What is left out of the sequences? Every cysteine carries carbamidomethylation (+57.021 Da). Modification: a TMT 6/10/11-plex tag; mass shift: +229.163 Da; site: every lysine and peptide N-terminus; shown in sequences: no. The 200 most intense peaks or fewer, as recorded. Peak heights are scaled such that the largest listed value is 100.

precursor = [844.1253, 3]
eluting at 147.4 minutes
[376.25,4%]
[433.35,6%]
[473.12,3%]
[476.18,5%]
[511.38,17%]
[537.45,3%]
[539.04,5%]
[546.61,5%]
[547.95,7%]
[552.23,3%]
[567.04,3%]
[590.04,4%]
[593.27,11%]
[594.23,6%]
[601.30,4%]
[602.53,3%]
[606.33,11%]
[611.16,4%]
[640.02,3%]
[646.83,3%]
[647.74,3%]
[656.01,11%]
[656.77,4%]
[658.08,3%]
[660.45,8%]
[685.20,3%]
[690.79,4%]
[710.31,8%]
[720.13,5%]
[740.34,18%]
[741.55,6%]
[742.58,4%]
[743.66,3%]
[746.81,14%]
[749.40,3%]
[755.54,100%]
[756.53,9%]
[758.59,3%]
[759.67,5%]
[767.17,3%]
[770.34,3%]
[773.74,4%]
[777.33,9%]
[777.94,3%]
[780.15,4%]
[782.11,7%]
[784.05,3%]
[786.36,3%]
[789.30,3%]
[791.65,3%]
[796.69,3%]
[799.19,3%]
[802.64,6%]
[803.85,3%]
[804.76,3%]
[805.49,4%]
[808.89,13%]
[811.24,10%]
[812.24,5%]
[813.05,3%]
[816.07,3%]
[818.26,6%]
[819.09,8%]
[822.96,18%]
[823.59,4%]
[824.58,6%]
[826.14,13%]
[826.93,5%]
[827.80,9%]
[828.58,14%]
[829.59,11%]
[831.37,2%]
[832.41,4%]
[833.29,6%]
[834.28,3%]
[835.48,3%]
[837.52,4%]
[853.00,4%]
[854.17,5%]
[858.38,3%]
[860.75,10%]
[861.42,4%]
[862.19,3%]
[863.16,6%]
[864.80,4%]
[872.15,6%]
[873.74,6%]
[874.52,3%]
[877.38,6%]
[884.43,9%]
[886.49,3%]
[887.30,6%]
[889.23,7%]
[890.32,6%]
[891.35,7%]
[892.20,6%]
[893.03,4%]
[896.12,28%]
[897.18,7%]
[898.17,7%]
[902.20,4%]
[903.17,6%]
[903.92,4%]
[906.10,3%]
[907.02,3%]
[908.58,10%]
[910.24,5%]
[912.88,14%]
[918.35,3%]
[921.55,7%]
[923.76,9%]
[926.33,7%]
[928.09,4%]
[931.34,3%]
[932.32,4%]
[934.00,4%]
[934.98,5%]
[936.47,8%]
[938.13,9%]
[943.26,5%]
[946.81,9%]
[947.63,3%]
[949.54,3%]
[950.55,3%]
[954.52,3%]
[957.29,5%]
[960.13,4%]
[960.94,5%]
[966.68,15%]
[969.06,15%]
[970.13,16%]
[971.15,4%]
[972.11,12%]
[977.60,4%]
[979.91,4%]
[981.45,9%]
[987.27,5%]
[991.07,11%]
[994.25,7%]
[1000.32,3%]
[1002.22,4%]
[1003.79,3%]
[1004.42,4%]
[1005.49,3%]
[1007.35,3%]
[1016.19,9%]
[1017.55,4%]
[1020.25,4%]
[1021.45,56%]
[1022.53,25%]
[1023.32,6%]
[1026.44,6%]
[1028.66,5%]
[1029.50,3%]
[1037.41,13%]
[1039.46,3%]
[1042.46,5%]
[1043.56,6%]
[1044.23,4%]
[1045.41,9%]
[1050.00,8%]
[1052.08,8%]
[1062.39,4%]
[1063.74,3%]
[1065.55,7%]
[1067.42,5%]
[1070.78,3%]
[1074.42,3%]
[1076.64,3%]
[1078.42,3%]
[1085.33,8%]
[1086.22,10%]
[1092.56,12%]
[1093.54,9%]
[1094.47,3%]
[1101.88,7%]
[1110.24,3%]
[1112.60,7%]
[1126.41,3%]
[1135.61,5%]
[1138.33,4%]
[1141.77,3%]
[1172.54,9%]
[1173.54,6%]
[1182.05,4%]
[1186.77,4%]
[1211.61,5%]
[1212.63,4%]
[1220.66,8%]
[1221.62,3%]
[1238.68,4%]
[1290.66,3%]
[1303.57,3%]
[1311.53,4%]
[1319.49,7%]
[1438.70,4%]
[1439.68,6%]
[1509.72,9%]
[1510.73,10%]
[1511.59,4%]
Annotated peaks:
y1: 376.25
y3: 593.27
y4: 740.34
y5: 811.24
y7: 1021.45
y7 2+: 511.38
y8: 1092.56
y9: 1220.66
y10 2+: 660.45
y17 2+: 946.81
b4: 710.31
b9: 1112.60
b10: 1211.61
b10 2+: 606.33
b11 2+: 656.01
b12: 1438.70
b13: 1509.72
b13 2+: 755.54
b15 2+: 860.75
b16 2+: 896.12
b18 2+: 1050.00
b8-H2O: 1037.41
y5 isotope: 812.24
y7 isotope: 1022.53
y8 isotope: 1093.54
b10 isotope: 1212.63
y9 isotope: 1221.62
b13 isotope: 1510.73
ID: FVYAGSNSGVVQAPLAFCGK
Reliability: secure
Molecular formula: C110[13C]8H182N26[15N]2O31S | Monoisotopic mass: 2529.3456 Da | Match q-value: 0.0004 | Protein: Semaphorin-4D (SEMA4D, Q92854) | Protein positions: 486-505 | Measured neutral mass: 2529.354 Da | Order not fixed by the main ion series: F1-Y3, G5-G9, P14-L15

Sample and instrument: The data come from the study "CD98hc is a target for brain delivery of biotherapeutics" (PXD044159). Sample species: Homo sapiens. Cleavage enzyme: trypsin. Measured on Orbitrap Fusion (CID). Low-resolution MS/MS; allow 0.5 m/z on fragment masses.